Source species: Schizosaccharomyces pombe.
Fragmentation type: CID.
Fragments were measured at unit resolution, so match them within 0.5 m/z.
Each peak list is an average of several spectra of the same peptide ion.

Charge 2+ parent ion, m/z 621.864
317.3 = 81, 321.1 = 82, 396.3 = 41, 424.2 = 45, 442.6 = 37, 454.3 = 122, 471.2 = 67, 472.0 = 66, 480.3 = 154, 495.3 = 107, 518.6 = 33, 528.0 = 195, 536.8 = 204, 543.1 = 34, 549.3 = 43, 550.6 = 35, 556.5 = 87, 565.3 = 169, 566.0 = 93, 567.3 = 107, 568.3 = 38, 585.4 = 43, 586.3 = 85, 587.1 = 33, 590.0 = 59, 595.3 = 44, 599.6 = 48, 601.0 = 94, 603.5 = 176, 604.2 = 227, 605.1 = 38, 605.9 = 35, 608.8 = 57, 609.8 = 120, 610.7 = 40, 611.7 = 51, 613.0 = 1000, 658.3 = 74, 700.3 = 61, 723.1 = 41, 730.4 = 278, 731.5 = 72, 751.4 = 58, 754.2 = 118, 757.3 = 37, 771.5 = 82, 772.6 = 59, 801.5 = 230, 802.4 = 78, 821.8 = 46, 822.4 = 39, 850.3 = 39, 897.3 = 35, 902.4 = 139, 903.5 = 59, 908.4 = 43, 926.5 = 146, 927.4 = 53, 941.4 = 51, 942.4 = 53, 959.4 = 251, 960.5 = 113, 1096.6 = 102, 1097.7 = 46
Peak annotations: y(3) (317.3), y(4) (454.3), y(5) (567.3), y(6) (730.4), y(7) (801.5), y(8) (902.4), y(9) (959.4), y(9)++ (480.3), y(10)++ (536.8), y(11)++ (565.3), b(9) (926.5), b(11) (1096.6), y(5)-H2O (549.3), y(9)-NH3 (942.4), b(5)-H2O (424.2), b(6)-H2O (495.3), b(7)-H2O (658.3), b(8)-H2O (771.5), b(9)-H2O (908.4), prec-H2O++ (613.0), y(5) 13C (568.3), y(6) 13C (731.5), y(7) 13C (802.4), y(8) 13C (903.5), b(9) 13C (927.4), y(9) 13C (960.5), b(11) 13C (1097.7)
Leading candidate: LGLGTAYIHGLK, probability 0.99
Intensity explained: 61%
Backbone bonds with an ion: 10 of 11
Protein's organism: Schizosaccharomyces pombe
Order not shown by the fragments: G10-L11